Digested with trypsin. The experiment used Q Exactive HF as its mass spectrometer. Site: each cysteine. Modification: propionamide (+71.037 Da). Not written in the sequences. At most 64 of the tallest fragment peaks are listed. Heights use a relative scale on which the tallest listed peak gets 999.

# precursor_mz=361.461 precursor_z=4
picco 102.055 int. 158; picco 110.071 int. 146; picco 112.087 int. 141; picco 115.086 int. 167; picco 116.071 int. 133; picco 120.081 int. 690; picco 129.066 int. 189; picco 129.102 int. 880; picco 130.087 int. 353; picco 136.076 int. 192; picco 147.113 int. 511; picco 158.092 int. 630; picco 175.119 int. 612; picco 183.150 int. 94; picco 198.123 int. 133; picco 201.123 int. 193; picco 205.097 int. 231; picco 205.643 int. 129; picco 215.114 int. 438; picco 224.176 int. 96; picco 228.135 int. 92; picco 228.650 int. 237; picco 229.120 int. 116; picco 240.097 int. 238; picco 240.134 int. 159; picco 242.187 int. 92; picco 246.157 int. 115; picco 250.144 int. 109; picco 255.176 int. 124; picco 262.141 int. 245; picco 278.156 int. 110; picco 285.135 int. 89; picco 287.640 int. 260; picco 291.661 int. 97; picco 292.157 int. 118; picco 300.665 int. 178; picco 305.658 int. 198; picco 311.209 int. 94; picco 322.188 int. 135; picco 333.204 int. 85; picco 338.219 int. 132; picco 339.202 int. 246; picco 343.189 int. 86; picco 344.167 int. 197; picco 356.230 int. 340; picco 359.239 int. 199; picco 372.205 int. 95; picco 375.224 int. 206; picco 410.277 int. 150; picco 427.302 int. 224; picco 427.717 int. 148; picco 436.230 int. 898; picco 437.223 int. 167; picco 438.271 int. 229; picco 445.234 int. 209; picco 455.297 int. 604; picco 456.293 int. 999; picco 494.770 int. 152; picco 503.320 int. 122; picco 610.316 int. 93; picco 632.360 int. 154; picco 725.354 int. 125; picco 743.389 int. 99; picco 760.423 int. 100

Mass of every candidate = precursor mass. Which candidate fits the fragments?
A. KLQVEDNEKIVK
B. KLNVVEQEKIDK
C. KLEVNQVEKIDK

Pick B, KLNVVEQEKIDK. Ion matches (b and y): 2 for A, 11 for B and 6 for C.

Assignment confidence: 0.99
Explained peaks: 436.230 is y7-H2O++ | 129.102 is y1-H2O+ | 455.297 is b4+ | 147.113 is y1+ | 130.087 is y1-NH3+ | 356.230 is b3+ | 339.202 is b3-NH3+ | 262.141 is y2+ | 438.271 is b4-NH3+ | 427.302 is a4+ | 445.234 is y7++ | 375.224 is y3+ | 102.055 is imm E | 632.360 is y5+ | 494.770 is y8++ | 338.219 is b3-H2O+ | 503.320 is y4+ | 760.423 is y6+ | 743.389 is y6-NH3+ | 224.176 is b2-H2O+ | 372.205 is y6-NH3++ | 242.187 is b2+ | 333.204 is b6-H2O++